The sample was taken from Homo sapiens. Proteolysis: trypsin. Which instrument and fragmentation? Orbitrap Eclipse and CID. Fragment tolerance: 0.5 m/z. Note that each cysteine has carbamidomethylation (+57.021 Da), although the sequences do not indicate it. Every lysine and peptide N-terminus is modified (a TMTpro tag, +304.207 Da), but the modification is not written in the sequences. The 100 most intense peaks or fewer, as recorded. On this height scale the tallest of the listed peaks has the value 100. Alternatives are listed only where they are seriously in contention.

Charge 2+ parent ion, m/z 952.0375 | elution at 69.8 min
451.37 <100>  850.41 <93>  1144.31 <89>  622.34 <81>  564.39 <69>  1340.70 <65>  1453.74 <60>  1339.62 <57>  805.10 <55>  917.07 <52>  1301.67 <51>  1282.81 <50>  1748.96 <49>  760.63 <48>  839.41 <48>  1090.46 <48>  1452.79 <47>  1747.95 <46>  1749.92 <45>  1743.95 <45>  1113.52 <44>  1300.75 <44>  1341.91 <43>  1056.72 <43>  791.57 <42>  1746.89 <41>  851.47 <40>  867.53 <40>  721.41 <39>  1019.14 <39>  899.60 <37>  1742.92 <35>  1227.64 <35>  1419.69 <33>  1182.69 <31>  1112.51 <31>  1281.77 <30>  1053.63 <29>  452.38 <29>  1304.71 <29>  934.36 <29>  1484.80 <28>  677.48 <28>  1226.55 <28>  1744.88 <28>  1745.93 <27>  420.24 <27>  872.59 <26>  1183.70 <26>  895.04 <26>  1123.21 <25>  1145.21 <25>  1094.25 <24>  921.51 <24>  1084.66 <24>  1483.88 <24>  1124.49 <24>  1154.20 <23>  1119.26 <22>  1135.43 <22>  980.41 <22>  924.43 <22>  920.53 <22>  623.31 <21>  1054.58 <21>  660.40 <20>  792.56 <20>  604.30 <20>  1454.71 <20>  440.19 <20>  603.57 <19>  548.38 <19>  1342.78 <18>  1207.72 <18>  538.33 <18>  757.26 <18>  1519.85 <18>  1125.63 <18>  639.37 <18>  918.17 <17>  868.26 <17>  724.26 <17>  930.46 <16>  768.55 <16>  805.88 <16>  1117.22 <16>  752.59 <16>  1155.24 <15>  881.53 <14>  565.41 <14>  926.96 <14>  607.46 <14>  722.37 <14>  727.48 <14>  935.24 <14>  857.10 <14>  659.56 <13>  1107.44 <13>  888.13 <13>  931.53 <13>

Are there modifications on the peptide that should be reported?
None to report.

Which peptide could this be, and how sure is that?
DSDVEVYNIIK
Assignment confidence: 0.99
Competing matches: none in contention

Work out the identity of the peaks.
b1 420.24; y1 451.37; y1 isotope 452.38; y2 564.39; y2 isotope 565.41; b3-H2O 604.30; b3 622.34; b3 isotope 623.31; y3-H2O 659.56; y3 677.48; b4 721.41; b4 isotope 722.37; y4 791.57; y4 isotope 792.56; b5 850.41; b5 isotope 851.47; a6 921.51; y6 1053.63; y6 isotope 1054.58; b7 1112.51; y7 1182.69; y7 isotope 1183.70; b8 1226.55; y8 1281.77; b9 1339.62; b10 1452.79; y10 1483.88

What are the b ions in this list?
b1, b3, b4, b5, b7, b8, b9 and b10.

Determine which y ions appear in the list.
y1, y2, y3, y4, y6, y7, y8 and y10.

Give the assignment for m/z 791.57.
That's y4 at m/z 791.57, in other words the last 4 residues (NIIK), charge 1+.

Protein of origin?
Serine hydroxymethyltransferase, cytosolic (SHMT1, P34896), residues 28 to 38.